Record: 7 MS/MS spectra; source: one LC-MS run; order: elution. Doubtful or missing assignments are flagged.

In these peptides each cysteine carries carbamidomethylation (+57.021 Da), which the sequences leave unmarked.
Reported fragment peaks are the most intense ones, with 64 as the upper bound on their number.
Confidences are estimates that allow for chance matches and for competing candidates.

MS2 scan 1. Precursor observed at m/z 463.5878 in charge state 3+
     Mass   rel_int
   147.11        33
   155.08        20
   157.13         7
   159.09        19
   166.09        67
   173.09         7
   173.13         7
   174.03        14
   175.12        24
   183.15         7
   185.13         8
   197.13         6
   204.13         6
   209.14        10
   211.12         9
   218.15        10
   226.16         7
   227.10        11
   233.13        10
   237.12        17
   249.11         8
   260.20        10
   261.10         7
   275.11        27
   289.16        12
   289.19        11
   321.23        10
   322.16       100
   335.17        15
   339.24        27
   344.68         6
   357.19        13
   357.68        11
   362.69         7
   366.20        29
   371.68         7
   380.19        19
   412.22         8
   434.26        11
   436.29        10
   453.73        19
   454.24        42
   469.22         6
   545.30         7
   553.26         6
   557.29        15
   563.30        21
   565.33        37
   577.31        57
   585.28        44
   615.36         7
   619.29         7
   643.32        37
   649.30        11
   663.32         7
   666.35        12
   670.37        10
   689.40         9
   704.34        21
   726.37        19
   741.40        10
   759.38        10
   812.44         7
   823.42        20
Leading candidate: KPLPEPYESSLK selected as M+1
Certainty: 99%
Runners-up: none close
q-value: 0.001
Order not fixed by the main ion series: K1-P2
Peak labels: 565.33: b5; 147.11: y1; 339.24: b3; 563.30: y5; 823.42: y7; 726.37: y6; 434.26: y4; 436.29: b4; 321.23: b3-H2O; 260.20: y2; 412.22: y7^2; 545.30: y5-H2O; 226.16: b2

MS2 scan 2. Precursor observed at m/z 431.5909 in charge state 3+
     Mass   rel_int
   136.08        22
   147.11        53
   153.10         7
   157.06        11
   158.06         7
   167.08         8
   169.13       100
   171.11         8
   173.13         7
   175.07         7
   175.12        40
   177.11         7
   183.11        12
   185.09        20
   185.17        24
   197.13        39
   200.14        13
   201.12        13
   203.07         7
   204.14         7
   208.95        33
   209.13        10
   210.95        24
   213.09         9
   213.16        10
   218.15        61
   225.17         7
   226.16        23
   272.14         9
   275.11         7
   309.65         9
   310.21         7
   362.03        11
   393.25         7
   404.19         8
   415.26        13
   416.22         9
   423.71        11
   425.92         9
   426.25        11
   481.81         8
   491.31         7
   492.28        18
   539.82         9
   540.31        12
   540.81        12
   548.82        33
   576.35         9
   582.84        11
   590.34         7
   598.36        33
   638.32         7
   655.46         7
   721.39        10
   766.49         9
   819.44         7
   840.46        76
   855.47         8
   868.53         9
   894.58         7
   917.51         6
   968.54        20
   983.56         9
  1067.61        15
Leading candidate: KPD[Dehydrated]LSDPVLKAK
Certainty: 15%
Runners-up: KPDLSD[Dehydrated]PVLKAK (15%); KPDLS[Dehydrated]DPVLKAK (10%)
Same sequence; the site is what is uncertain.
Peak labels for the first candidate: 218.15: y2; 147.11: y1; 226.16: b2; 1067.61: y10; 200.14: y2-H2O; 201.12: y2-NH3; 582.84: y11^2; 426.25: precursor-NH3^3 M+1; 209.13: b2-NH3; 425.92: precursor-NH3^3; 638.32: b6; 655.46: y6; 310.21: int(PVL)

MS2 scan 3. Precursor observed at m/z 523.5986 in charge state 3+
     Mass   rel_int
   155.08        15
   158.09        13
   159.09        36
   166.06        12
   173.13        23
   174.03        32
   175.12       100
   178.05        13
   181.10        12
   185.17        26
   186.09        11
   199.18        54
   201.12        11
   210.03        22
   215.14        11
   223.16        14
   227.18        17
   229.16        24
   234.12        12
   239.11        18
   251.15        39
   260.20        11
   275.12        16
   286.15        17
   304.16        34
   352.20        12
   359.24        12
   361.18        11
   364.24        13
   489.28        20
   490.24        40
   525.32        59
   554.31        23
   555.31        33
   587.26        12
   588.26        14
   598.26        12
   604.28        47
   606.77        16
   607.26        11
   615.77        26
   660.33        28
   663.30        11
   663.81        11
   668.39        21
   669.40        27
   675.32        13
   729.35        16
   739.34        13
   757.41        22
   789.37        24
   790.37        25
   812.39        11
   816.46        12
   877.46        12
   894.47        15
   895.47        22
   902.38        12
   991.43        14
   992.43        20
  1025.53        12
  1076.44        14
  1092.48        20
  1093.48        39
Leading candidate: ILLHTSDGGANWER
Certainty: 99%
Runners-up: none close
Precursor mass error: -0.2 ppm
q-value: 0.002
Order not fixed by the main ion series: L3-H4, S6-D7
Peak labels: 175.12: y1; 199.18: a2; 604.28: y4; 490.24: y3; 159.09: W immonium; 304.16: y2; 789.37: y7; 1092.48: y10; 286.15: y2-H2O; 227.18: b2; 894.47: b9; 991.43: y9; 675.32: y5; 158.09: y1-NH3; 364.24: int(LLH); 352.20: int(LHT); 587.26: y4-NH3; 186.09: int(GGA); 663.81: y12-NH3^2 M+1; 663.30: y12-NH3^2

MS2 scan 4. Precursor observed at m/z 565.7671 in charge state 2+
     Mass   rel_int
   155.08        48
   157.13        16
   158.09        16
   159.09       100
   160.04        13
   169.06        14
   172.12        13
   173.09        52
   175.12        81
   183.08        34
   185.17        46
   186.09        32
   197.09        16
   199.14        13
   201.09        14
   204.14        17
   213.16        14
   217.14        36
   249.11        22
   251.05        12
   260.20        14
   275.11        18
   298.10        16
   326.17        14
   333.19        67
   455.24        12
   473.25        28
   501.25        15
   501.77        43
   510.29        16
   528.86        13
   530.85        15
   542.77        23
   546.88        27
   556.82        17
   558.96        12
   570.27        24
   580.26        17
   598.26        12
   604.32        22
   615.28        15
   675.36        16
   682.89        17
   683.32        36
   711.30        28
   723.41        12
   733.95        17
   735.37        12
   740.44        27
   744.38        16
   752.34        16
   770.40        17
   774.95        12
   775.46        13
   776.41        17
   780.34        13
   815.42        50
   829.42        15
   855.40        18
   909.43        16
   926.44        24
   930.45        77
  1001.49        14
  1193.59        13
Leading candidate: EADKWAD[Dehydrated]WK
Certainty: 85%
Runners-up: none close
Precursor mass error: +0.3 ppm
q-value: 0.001
Order not fixed by the main ion series: K4-W5, A6-D7, W8-K9
Peak labels: 159.09: W immonium; 930.45: y7; 333.19: y2; 173.09: a2; 815.42: y6; 683.32: b6-H2O; 183.08: b2-H2O; 298.10: b3-H2O; 501.25: y4; 1001.49: y8; 201.09: b2; 780.34: b7-H2O

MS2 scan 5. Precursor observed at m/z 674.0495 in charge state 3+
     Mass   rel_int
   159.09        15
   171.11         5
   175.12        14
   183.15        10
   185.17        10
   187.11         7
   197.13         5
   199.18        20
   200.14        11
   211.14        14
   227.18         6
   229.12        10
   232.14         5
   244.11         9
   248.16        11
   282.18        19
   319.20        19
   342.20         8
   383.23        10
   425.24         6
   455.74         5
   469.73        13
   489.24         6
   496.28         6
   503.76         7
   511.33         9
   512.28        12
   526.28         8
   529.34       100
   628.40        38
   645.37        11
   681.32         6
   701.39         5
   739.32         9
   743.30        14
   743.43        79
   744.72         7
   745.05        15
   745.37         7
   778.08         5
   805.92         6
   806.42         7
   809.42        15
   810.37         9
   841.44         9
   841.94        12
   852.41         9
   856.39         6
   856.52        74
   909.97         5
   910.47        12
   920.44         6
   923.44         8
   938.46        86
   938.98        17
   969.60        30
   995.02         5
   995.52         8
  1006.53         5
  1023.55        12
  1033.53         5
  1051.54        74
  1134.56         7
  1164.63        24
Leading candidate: GE[Dehydrated]AKPTDKEIIIDVPLATK
Certainty: 20%
Runners-up: GEAKPTD[Dehydrated]KEIIIDVPLATK (10%); GEAKPT[Dehydrated]DKEIIIDVPLATK (5%)
Same sequence; the site is what is uncertain.
Peak labels for the first candidate: 529.34: y5; 938.46: b9; 743.43: y7; 856.52: y8; 1051.54: b10; 628.40: y6; 969.60: y9; 1164.63: b11; 199.18: int(II-CO); 319.20: y3; 282.18: int(PLA); 809.42: b8; 211.14: int(PL); 469.73: b9^2; 910.47: a9; 1023.55: a10; 248.16: y2; 200.14: int(AK); 183.15: int(PL-CO); 229.12: int(ID); 383.23: int(PLAT); 511.33: y5-H2O; 342.20: int(IID); 526.28: b10^2; 227.18: int(II); 425.24: int(IDVP); 681.32: b7; 920.44: b9-H2O; 1033.53: b10-H2O; 197.13: int(VP)

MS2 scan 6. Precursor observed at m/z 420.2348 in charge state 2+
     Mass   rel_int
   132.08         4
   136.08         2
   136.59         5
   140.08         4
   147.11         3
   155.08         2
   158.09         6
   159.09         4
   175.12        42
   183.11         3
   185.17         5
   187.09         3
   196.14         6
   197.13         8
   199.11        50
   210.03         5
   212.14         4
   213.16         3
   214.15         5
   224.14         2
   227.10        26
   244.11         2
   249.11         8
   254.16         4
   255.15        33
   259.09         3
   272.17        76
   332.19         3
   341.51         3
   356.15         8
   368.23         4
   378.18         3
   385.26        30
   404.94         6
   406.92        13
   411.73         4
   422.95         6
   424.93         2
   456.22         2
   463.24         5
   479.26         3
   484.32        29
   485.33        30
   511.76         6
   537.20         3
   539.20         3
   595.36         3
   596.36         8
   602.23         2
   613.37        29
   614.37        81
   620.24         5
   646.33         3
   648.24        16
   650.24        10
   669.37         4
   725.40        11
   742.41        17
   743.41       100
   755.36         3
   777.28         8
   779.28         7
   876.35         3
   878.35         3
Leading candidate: PEEVLPR
Certainty: 99%
Runners-up: none close
Precursor mass error: +0.2 ppm
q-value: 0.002
Order not fixed by the main ion series: none
Peak labels: 272.17: y2; 199.11: a2; 175.12: y1; 255.15: y2-NH3; 385.26: y3; 613.37: y5; 484.32: y4; 227.10: b2; 742.41: y6; 356.15: b3; 158.09: y1-NH3; 185.17: int(VL-CO); 368.23: y3-NH3; 254.16: y2-H2O; 259.09: int(EE); 595.36: y5-H2O; 213.16: int(VL)

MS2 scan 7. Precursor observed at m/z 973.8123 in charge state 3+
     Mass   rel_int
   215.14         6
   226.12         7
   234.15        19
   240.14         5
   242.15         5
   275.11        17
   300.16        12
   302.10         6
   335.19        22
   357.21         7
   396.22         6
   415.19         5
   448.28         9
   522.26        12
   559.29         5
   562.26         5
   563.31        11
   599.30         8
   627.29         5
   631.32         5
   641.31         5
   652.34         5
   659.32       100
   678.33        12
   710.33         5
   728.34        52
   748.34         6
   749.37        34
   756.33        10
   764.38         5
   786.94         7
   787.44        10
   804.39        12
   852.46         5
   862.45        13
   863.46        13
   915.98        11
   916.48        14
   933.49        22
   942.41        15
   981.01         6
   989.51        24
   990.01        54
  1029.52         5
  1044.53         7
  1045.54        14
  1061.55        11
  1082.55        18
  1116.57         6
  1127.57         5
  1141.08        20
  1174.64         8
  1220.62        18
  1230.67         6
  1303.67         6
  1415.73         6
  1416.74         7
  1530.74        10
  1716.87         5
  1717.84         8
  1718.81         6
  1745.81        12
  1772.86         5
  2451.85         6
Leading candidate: M[Dioxidation]SKVYDWFEERLEIQAIADDITSK
Certainty: 75%
Runners-up: none close
Peak labels: 990.01: y17^2 M+1; 749.37: y7; 989.51: y17^2; 335.19: y3; 933.49: y9; 234.15: y2; 1082.55: y18^2; 942.41: b7; 916.48: y9-NH3; 863.46: y8 M+1; 862.45: y8; 678.33: y6; 1745.81: b13; 300.16: int(IAD); 1061.55: y10; 915.98: y16^2; 563.31: y5; 756.33: b6; 787.44: y14^2 M+1; 448.28: y4; 1174.64: y11; 786.94: y14^2; 1044.53: y10-NH3; 1303.67: y12; 981.01: y17-NH3^2; 302.10: int(ADD); 652.34: y12^2; 562.26: int(FEER); 415.19: int(IADD)

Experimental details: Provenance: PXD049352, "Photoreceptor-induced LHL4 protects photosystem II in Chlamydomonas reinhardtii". The biological source of the sample is Chlamydomonas reinhardtii. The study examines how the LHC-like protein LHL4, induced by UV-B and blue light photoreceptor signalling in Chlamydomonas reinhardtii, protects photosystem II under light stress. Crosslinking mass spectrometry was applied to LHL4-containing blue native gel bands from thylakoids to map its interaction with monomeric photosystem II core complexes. Cleaved with trypsin. Recorded on Orbitrap Exploris 480.